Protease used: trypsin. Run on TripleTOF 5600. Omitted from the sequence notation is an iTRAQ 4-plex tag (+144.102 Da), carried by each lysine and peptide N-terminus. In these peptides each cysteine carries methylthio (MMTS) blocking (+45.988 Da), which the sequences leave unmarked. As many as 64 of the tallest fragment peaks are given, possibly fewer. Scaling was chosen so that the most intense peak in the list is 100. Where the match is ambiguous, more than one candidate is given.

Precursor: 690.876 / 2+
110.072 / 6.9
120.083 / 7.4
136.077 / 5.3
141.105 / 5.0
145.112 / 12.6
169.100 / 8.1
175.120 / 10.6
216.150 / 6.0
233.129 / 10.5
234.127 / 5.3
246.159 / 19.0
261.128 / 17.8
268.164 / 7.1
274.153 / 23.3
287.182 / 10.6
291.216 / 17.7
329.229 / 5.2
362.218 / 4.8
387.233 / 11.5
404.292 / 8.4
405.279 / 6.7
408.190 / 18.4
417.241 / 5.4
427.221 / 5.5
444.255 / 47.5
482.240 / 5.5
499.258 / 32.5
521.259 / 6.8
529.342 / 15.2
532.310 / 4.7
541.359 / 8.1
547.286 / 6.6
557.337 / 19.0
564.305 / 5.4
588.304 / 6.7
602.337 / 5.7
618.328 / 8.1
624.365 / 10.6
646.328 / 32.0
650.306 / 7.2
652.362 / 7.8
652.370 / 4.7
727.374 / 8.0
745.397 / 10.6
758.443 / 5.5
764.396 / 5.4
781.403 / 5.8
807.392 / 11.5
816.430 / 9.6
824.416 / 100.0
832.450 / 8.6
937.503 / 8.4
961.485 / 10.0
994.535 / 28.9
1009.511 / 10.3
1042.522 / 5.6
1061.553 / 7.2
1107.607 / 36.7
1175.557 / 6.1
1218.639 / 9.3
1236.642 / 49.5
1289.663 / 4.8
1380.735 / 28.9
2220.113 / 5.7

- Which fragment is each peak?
    120.083 imm F
  136.077 imm Y
  175.120 y1
  246.159 a1
  268.164 int GIP
  274.153 b1
  387.233 b2
  408.190 int PYF
  417.241 y3
  444.255 b3
  529.342 a4
  547.286 y4-NH3
  557.337 b4
  564.305 y4
  727.374 y5
  807.392 y6-NH3
  824.416 y6
  937.503 y7
  994.535 y8
  1107.607 y9

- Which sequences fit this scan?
  ELGIPYFLER
Confidence: high, 99%

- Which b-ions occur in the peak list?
  b1, b2, b3 and b4.

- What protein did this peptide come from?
  tRNA 2-thiocytidine(32) synthetase TtcA (DN052_01325, A0A2W1K791), residues 87 to 96.